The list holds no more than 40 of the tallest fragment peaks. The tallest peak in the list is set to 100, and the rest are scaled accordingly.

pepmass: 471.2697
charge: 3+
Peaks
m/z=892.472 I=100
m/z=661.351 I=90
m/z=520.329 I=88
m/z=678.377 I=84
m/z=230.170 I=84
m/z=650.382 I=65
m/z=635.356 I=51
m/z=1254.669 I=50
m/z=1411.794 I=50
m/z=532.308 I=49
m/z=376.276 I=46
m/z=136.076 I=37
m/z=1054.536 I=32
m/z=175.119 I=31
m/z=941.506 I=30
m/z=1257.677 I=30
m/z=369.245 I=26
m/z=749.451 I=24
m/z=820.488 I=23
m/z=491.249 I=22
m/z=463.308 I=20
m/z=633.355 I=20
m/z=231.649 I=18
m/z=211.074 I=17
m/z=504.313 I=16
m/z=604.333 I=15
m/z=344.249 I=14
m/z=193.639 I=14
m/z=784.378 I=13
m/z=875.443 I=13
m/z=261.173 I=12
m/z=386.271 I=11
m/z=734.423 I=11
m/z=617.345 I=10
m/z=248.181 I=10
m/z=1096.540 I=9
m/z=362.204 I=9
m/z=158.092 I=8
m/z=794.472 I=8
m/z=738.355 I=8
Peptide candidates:
1. (tmt)-RYEVDGSK(tmt) - confident
Modified residues: a TMT 6/10/11-plex tag on the N-terminus and a TMT 6/10/11-plex tag on K8
Formula: C56[13C]8H104N14[15N]2O19
Mass error: -0.0 ppm
Bond coverage: 6 of 7
Precursor neutral mass: 1410.787 Da
Order not fixed by the main ion series: Y2-E3
Ions assigned: imm Y = 136.08; b_1++ = 193.64; tag ion = 230.17; y_1+ = 376.28; b_1+ = 386.27; y_2+ = 463.31; y_3+ = 520.33; b_2-NH3+ = 532.31; y_4-H2O+ = 617.35; y_4+ = 635.36; a_3+ = 650.38; b_3-NH3+ = 661.35; b_3+ = 678.38; y_5+ = 734.42; b_5-NH3+ = 875.44; b_5+ = 892.47; p+ = 1411.79

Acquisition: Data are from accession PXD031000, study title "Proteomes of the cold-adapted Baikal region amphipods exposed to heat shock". Enzyme: trypsin. Which instrument? Q Exactive. The peak lists were processed by MaxQuant, which moves fragments of known charge to their 1+ m/z.